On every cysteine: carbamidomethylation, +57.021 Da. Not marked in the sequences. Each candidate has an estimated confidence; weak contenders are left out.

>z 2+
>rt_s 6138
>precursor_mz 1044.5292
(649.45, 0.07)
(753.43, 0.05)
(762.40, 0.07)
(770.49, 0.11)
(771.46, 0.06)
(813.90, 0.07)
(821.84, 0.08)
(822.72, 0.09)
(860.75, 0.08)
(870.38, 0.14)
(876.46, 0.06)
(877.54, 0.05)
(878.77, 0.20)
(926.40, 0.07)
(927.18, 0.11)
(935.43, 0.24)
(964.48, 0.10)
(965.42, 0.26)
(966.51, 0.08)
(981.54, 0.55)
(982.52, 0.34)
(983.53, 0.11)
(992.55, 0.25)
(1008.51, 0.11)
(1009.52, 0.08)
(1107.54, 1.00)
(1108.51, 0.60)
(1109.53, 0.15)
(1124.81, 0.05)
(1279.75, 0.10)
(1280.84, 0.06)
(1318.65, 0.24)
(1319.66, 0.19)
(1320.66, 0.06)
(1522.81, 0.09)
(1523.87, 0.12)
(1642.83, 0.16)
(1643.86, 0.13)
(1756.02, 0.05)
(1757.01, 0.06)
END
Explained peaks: y7 770.49; y9 +PN 981.54; y12 +RAA 1279.75; y14 +GW 1522.81; y14++ 762.40; b8 965.42; b10 +AA 1107.54; b12 +PN 1318.65; b15 +PNI 1642.83; b15++ 821.84; b16 +L 1756.02; y7-NH3 753.43; y9-NH3 964.48; a9 1008.51; y7 isotope 771.46; b8 isotope 966.51; y9 isotope 982.52; b10 isotope 1108.51; y12 isotope 1280.84; b12 isotope 1319.66; b15 isotope 1643.86; b16 isotope 1757.01
Sequence: DYSTVGWRAAPNPNILLNS
Certainty: fairly high
Mods: none | Chemical formula: C93H142N26O29 | Matched intensity: 69% | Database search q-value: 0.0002 | Species: Schizosaccharomyces pombe | Neutral mass: 2087.044 Da

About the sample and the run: This one is from Schizosaccharomyces pombe OY26. Conditions of this sample: strain: oy26; material: whole cell lysate; extract: in-gel digest with AspN. Cleaved with Asp-N. Instrument = LTQ Orbitrap Elite; fragmentation = CID. Low-resolution MS/MS; allow 0.5 m/z on fragment masses.